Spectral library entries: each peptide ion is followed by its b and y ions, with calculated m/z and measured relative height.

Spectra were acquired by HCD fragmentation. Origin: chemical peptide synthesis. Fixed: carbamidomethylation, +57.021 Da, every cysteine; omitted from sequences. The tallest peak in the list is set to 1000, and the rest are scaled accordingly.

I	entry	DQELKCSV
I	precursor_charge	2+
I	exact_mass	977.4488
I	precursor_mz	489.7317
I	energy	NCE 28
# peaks
118.086,210 (y1)
205.118,190 (y2)
244.093,910 (b2)
365.149,230 (y3)
373.135,390 (b3)
387.676,50 (b6++)
431.192,40 (b7++)
432.218,40 (y7++)
486.219,110 (b4)
493.244,540 (y4)
606.328,560 (y5)
735.371,1000 (y6)
774.345,140 (b6)
861.377,180 (b7)
$$$$

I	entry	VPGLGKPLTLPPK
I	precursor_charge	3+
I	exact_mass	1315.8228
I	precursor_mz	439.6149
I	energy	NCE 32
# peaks
147.113,90 (y1)
171.113,30 (y3++)
197.128,60 (b2)
244.166,300 (y2)
254.150,20 (b3)
341.218,1000 (y3)
383.247,140 (y7++)
447.295,20 (y8++)
454.302,90 (y4)
475.805,30 (y9++)
532.347,60 (y10++)
552.350,20 (b6)
555.350,130 (y5)
560.858,340 (y11++)
609.384,160 (y12++)
649.403,30 (b7)
668.434,70 (y6)
762.487,30 (b8)
765.487,420 (y7)
893.582,10 (y8)
950.603,80 (y9)
$$$$

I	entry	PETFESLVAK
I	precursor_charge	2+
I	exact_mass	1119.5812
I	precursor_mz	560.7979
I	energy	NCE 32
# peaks
147.113,270 (y1)
218.150,450 (y2)
227.103,1000 (b2)
317.218,220 (y3)
328.150,280 (b3)
397.226,20 (y7++)
430.302,60 (y4)
475.219,40 (b4)
512.271,20 (y9++)
517.334,200 (y5)
604.261,90 (b5)
646.377,210 (y6)
691.293,90 (b6)
793.445,290 (y7)
804.377,80 (b7)
894.493,880 (y8)
903.446,30 (b8)
1023.536,400 (y9)
$$$$

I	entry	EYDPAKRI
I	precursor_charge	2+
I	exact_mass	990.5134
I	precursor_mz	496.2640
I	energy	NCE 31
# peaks
132.102,20 (y1)
288.203,50 (y2)
292.698,730 (y5++)
293.113,40 (b2)
350.211,130 (y6++)
416.298,80 (y3)
430.717,240 (b7++)
431.743,60 (y7++)
487.335,140 (y4)
584.388,1000 (y5)
699.415,240 (y6)
860.426,20 (b7)
862.478,30 (y7)
$$$$

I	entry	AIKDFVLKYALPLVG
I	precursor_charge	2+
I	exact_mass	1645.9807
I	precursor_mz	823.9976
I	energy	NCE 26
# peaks
175.108,110 (y2)
185.128,100 (b2)
288.192,40 (y3)
313.223,30 (b3)
385.245,980 (y4)
428.250,120 (b4)
498.329,140 (y5)
575.319,140 (b5)
631.879,130 (b11++)
674.387,210 (b6)
680.405,460 (b12++)
731.937,130 (y13++)
732.429,120 (y7)
736.947,530 (b13++)
786.482,540 (b14++)
787.471,250 (b7)
788.479,40 (y14++)
860.524,100 (y8)
915.566,90 (b8)
973.608,110 (y9)
1072.677,60 (y10)
1078.630,140 (b9)
1149.667,230 (b10)
1219.745,60 (y11)
1262.751,1000 (b11)
1334.772,80 (y12)
1472.888,60 (b13)
$$$$

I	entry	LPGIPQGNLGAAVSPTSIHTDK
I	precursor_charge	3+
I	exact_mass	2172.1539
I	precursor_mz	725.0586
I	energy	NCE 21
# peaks
268.166,91 (b3)
381.250,455 (b4)
449.735,455 (y8++)
493.251,636 (y9++)
542.785,273 (y10++)
578.304,91 (y11++)
896.963,818 (y18++)
898.463,1000 (y8)
947.531,91 (b10)
985.495,909 (y9)
1018.568,273 (b11)
1084.563,182 (y10)
1089.605,545 (b12)
1188.674,182 (b13)
$$$$

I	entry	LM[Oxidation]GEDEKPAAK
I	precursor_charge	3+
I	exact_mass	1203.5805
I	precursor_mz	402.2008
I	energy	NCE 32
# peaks
147.113,230 (y1)
193.624,120 (y4++)
218.150,290 (y2)
257.671,20 (y5++)
261.127,80 (b2)
289.187,190 (y3)
318.148,30 (b3)
322.192,50 (y6++)
379.706,60 (y7++)
386.240,1000 (y4)
444.227,20 (y8++)
447.191,20 (b4)
472.738,140 (y9++)
514.335,110 (y5)
546.255,50 (y10++)
562.218,30 (b5)
643.377,80 (y6)
758.404,170 (y7)
887.447,30 (y8)
944.468,50 (y9)
$$$$

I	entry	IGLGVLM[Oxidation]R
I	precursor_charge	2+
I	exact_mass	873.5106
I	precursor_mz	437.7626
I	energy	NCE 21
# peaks
171.113,320 (b2)
175.119,40 (y1)
267.657,10 (y4++)
284.197,170 (b3)
322.154,70 (y2)
341.218,50 (b4)
352.710,590 (y6++)
381.221,90 (y7++)
435.238,410 (y3)
440.287,90 (b5)
534.307,160 (y4)
591.328,1000 (y5)
704.412,310 (y6)
761.434,850 (y7)
$$$$

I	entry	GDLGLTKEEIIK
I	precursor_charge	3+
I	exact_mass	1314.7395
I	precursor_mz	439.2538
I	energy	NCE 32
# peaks
147.113,710 (y1)
173.056,240 (b2)
187.144,60 (y3++)
260.197,260 (y2)
286.140,120 (b3)
343.161,20 (b4)
373.281,90 (y3)
380.234,80 (y6++)
430.758,400 (y7++)
487.300,160 (y8++)
502.324,100 (y4)
515.811,1000 (y9++)
572.353,370 (y10++)
631.366,350 (y5)
759.461,240 (y6)
860.509,370 (y7)
1030.614,40 (y9)
$$$$

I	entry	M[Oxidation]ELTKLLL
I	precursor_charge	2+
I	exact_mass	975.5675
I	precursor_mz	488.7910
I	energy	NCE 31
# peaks
132.102,1000 (y1)
245.186,700 (y2)
277.085,630 (b2)
390.169,560 (b3)
486.365,350 (y4)
491.217,250 (b4)
587.413,650 (y5)
619.312,260 (b5)
700.497,580 (y6)
732.396,830 (b6)
845.480,200 (b7)
$$$$

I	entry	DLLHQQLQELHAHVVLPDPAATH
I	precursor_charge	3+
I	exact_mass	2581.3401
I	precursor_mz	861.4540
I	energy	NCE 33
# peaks
156.077,1000 (y1)
229.118,150 (b2)
240.134,100 (b4++)
257.124,500 (y2)
328.162,190 (y3)
342.202,20 (b3)
399.199,40 (y4)
479.261,220 (b4)
496.251,790 (y5)
578.809,30 (y11++)
607.320,130 (b5)
611.278,20 (y6)
614.328,10 (y12++)
678.357,110 (b11++)
682.857,20 (y13++)
708.331,240 (y7)
713.875,110 (b12++)
735.378,90 (b6)
739.399,20 (y14++)
782.405,250 (b13++)
821.415,90 (y8)
831.939,170 (b14++)
848.462,60 (b7)
881.473,170 (b15++)
920.484,90 (y9)
924.492,30 (y17++)
938.015,130 (b16++)
976.521,40 (b8)
988.521,10 (y18++)
1019.552,50 (y10)
1044.055,150 (b18++)
1052.550,20 (y19++)
1105.564,60 (b9)
1121.080,10 (y20++)
1128.100,10 (b20++)
1156.611,40 (y11)
1163.619,10 (b21++)
1218.648,60 (b10)
1355.707,10 (b11)
$$$$

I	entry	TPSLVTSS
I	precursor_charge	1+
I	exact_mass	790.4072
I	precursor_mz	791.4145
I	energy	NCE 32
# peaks
199.108,370 (b2)
286.140,410 (b3)
294.130,80 (y3)
399.224,1000 (b4)
498.292,680 (b5)
599.340,160 (b6)
690.367,90 (y7)
$$$$